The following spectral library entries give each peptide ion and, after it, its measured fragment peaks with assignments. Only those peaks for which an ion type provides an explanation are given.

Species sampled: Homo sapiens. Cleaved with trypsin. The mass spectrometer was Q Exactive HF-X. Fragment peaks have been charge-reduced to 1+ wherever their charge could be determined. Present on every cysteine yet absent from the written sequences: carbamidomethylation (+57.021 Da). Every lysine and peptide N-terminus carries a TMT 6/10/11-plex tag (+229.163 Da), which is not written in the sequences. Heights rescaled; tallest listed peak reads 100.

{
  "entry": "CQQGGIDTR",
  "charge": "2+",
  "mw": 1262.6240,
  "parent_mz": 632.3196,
  "mz_values": [112.087, 158.092, 175.119, 230.170, 259.140, 276.166, 362.205, 390.199, 518.259, 618.323, 646.317, 760.360, 873.441, 988.467],
  "intensity_values": [10, 20, 70, 46, 6, 100, 5, 8, 5, 4, 6, 10, 6, 26],
  "assignment": ["Imm-R-17", "y1-17", "y1", "tag ion", "y2-17", "y2", "a1", "b1", "b2", "y6", "b3", "b5", "b6", "b7"]
}
Probability correct: 99%

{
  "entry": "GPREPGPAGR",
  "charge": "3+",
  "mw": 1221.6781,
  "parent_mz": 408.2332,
  "mz_values": [102.055, 112.087, 158.093, 175.119, 200.619, 215.114, 230.170, 287.191, 303.178, 383.204, 400.230, 457.252, 523.320, 540.346, 554.305, 641.394, 652.362, 665.335, 669.388, 683.348, 806.437, 823.463, 919.480, 963.558, 991.553, 1222.687],
  "intensity_values": [8, 7, 8, 23, 4, 3, 14, 9, 4, 2, 14, 16, 11, 19, 44, 20, 14, 4, 8, 4, 2, 16, 4, 7, 7, 100],
  "assignment": ["Imm-E", "Imm-R-17", "y1-17", "y1", "y4^2", "y2-17", "tag ion", "b1", "y3", "y4-17", "y4", "y5", "b3-17", "b3", "y6", "a4", "b4-17", "y7-18", "b4", "y7", "b6-17", "b6", "y9-17", "a8", "b8", "prec"]
}
Probability correct: 99%